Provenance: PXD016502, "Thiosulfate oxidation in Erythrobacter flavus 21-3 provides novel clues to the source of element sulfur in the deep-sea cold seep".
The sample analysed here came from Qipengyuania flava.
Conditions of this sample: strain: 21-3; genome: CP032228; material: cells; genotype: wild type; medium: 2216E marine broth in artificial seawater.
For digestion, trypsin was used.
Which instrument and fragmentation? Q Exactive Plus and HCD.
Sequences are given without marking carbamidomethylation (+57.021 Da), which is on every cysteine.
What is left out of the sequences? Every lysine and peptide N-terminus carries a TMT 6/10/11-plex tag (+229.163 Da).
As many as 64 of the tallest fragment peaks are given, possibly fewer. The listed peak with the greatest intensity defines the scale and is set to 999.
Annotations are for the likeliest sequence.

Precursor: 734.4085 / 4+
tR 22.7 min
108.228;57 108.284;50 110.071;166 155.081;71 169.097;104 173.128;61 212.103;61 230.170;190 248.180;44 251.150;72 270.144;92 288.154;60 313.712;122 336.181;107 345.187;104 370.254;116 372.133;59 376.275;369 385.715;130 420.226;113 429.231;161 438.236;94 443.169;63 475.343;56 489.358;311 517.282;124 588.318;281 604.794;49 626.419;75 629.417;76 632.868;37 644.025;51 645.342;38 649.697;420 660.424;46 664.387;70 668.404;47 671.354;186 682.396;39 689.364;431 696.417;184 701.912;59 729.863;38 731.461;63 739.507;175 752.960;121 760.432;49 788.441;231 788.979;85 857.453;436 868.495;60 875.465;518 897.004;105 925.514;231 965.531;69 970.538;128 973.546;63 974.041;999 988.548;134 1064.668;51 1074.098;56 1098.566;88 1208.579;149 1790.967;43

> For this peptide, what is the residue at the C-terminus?
K = lysine.

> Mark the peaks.
y1 at 376.28, y2 at 489.36, y3 at 626.42, y3 2+ at 313.71, y4 at 739.51, y4 2+ at 370.25, y7 at 1064.67, y10 2+ at 696.42, y11 2+ at 752.96, y13 2+ at 868.50, y14 2+ at 897.00, y15 2+ at 925.51, y16 2+ at 974.04, y16 3+ at 649.70, y18 2+ at 1074.10, b3 at 517.28, b4 at 588.32, b5 at 689.36, b6 at 788.44, b7 at 875.47, b8 at 988.55, b20 2+ at 1098.57, y16-NH3 2+ at 965.53, b5-H2O at 671.35, b7-H2O at 857.45, b8-H2O at 970.54, internal-PG at 155.08, internal-PGG at 212.10, internal-LH at 251.15, internal-TVS-H2O at 270.14, internal-TVS at 288.15, internal-PGGC at 372.13, internal-PGGCA at 443.17, immonium H at 110.07, tag ion at 230.17

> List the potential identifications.
TGEATVSLPGGCAIGNRPIDLHLK
P(correct): 99%

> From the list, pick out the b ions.
b3, b4, b5, b6, b7, b8 and b20.

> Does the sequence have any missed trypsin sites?
None.

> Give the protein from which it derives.
UDP-N-acetylglucosamine 1-carboxyvinyltransferase (murA, A0A5P6N974), residues 112 to 135.